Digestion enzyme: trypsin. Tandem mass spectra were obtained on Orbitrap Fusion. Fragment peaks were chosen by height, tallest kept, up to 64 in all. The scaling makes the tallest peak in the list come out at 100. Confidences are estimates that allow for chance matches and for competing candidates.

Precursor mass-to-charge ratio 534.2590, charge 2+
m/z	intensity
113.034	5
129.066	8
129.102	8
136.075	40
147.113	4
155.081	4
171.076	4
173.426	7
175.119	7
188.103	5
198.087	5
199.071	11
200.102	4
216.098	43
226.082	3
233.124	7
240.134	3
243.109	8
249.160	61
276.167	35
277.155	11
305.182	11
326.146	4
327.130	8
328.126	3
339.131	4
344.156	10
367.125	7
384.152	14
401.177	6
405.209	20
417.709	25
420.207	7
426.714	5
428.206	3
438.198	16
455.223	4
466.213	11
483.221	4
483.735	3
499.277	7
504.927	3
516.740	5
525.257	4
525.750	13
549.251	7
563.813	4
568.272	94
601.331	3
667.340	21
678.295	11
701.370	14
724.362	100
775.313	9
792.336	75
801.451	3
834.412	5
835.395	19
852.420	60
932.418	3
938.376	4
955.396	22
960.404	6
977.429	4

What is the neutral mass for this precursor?
That works out to 1066.503 Da: (m/z − 1.00728) × 2.

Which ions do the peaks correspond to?
y6 = 724.362 | y4 = 568.272 | y7 = 852.420 | b2 = 216.098 | Imm-Y = 136.075 | y2 = 276.167 | y7-H2O 2+ = 417.709 | y5 = 667.340 | y3 = 405.209 | y7-NH3 = 835.395 | b4-NH3 = 384.152 | p-NH3 2+ = 525.750 | b2-NH3 = 199.071 | b3 = 344.156 | b3-NH3 = 327.130 | int NQ = 243.109 | y1 = 175.119 | b4 = 401.177 | b2-H2O = 198.087 | y7-H2O = 834.412 | a2 = 188.103 | y7 2+ = 426.714 | b5-NH3 = 483.221 | p-H2O 2+ = 525.257 | b3-H2O = 326.146 | y8 2+ = 483.735

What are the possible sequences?
TNQGVYETR
Chance of being right: 99%
Probably mixed in: LYNEEDGTK (2+, m/z 534.75): y1 = 147.113 | b2 = 277.155 | y3 = 305.182 | y4 = 420.207 | y5 = 549.251 | y6 = 678.295 | y7 = 792.336 | y8 = 955.396